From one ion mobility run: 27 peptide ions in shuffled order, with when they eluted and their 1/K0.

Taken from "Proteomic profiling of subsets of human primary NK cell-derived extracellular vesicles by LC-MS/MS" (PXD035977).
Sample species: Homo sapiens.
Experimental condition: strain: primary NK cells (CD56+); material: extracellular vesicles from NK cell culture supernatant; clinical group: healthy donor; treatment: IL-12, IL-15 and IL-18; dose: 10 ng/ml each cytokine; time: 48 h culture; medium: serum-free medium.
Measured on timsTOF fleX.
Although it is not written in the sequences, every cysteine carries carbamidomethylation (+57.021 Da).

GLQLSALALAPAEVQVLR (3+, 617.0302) RT 52.8 min; 1/K0 = 0.947
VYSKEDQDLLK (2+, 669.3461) RT 12.1 min; 1/K0 = 0.999
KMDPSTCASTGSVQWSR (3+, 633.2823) RT 16.4 min; 1/K0 = 0.911
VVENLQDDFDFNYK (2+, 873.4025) RT 35.2 min; 1/K0 = 1.060
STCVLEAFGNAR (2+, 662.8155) RT 26.5 min; 1/K0 = 0.929
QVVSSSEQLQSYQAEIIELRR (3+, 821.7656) RT 32.5 min; 1/K0 = 1.043
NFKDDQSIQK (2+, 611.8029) RT 8.1 min; 1/K0 = 0.900
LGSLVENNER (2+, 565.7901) RT 12.0 min; 1/K0 = 0.905
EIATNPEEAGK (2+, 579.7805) RT 9.9 min; 1/K0 = 0.858
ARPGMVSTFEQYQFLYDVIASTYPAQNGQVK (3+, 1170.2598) RT 56.7 min; 1/K0 = 1.126
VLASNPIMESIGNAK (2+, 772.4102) RT 31.6 min; 1/K0 = 1.050
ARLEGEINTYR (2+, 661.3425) RT 12.1 min; 1/K0 = 0.957
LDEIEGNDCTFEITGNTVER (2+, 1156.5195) RT 31.4 min; 1/K0 = 1.212
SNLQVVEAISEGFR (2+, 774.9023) RT 41.6 min; 1/K0 = 1.018
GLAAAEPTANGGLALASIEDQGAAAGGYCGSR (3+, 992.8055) RT 37.7 min; 1/K0 = 0.988
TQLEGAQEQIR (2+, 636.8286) RT 11.4 min; 1/K0 = 0.930
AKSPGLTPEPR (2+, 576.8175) RT 8.6 min; 1/K0 = 0.925
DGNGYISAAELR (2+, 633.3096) RT 24.2 min; 1/K0 = 0.913
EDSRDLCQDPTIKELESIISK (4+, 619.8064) RT 43.8 min; 1/K0 = 0.858
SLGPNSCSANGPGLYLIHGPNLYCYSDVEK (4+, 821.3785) RT 40.3 min; 1/K0 = 0.965
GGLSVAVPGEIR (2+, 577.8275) RT 27.0 min; 1/K0 = 0.873
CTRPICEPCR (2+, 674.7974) RT 8.2 min; 1/K0 = 0.917
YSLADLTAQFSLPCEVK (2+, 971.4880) RT 52.6 min; 1/K0 = 1.158
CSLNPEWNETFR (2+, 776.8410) RT 28.2 min; 1/K0 = 1.017
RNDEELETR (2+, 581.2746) RT 7.3 min; 1/K0 = 0.883
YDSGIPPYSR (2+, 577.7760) RT 16.6 min; 1/K0 = 0.863
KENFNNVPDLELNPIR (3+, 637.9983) RT 31.5 min; 1/K0 = 0.890